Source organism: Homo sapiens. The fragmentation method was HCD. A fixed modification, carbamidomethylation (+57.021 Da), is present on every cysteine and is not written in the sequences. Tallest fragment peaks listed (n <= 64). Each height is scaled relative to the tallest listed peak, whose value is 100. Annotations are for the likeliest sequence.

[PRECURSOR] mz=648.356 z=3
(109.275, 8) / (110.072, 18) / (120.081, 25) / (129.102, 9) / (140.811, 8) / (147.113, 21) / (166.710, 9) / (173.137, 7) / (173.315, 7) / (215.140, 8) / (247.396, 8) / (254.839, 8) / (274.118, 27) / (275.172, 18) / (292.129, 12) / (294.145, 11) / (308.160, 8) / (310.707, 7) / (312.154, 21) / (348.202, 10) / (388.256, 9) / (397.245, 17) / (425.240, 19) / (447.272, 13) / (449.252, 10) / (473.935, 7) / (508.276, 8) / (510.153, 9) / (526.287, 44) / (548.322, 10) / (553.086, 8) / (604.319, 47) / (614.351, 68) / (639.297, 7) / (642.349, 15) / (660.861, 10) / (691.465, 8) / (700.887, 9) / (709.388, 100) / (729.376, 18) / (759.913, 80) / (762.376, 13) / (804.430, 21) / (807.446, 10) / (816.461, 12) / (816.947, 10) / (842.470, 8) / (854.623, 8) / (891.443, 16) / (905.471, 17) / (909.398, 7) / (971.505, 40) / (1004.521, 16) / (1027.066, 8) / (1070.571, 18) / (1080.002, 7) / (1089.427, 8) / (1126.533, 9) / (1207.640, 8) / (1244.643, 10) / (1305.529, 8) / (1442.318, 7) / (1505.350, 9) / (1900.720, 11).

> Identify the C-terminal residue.
K (lysine).

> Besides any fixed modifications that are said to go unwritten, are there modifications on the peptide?
Yes, cyclisation to pyroglutamate on the N-terminus.

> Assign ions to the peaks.
147.113 = y1, 275.172 = y2, 388.256 = y3, 614.351 = y5, 729.376 = y6, 842.470 = y7, 971.505 = y8, 1070.571 = y9, 1207.640 = y10, 604.319 = y10(2+), 660.861 = y11(2+), 709.388 = y12(2+), 759.913 = y13(2+), 816.461 = y14(2+), 312.154 = b3, 425.240 = b4, 526.287 = b5, 129.102 = y1-H2O, 807.446 = y14-H2O(2+), 294.145 = b3-H2O, 508.276 = b5-H2O, 397.245 = a4, 642.349 = p-H2O(3+), 215.140 = internal LT, 348.202 = internal PLH, 447.272 = internal PLHV, 449.252 = internal TPLH, 110.072 = imm H

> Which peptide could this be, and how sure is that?
[Gln->pyro-Glu]-QSLLTPLHVEIDPEIQK
Estimated confidence: 0.99

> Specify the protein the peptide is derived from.
Keratin, type II cytoskeletal 4 (KRT4, P19013), residues 116 to 132.